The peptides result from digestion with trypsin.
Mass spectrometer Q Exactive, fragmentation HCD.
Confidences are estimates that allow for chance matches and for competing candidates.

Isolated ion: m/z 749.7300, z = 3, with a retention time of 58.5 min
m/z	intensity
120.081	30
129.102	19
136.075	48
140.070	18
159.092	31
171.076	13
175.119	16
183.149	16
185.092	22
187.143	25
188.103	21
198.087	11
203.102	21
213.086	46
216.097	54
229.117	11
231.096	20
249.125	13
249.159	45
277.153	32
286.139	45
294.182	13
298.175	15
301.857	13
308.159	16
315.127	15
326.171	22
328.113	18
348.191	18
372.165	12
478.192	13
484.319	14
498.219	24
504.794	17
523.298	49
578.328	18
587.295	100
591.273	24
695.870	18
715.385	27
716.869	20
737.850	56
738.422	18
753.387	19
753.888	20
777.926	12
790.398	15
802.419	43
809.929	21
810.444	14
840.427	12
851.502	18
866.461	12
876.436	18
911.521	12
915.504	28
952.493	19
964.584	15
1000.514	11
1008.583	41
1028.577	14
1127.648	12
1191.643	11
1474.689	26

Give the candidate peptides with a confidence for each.
ETIGDLIDAQYLLSKPPM[Oxidation]AR
Estimated probability: 0.99
Other candidates: none found

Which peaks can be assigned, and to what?
587.30 [y5], 523.30 [y5-CH4SO], 136.08 [immonium Y], 213.09 [b2-H2O], 286.14 [int(IGD)], 802.42 [y7], 915.50 [y8], 715.39 [y6], 498.22 [b5-H2O], 326.17 [b3-H2O], 203.10 [a2], 809.93 [y14++], 231.10 [b2], 753.89 [y13++ isotope], 753.39 [y13++], 952.49 [y17++], 695.87 [y12++], 851.50 [y8-CH4SO], 738.42 [y7-CH4SO], 175.12 [y1], 964.58 [y9-CH4SO], 315.13 [int(DAQ)], 1028.58 [y9], 478.19 [int(DAQY)], 1127.65 [y10-CH4SO], 866.46 [y15++], 777.93 [y14-CH4SO++], 1000.51 [y18-NH3++], 1191.64 [y10]

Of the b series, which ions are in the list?
b2.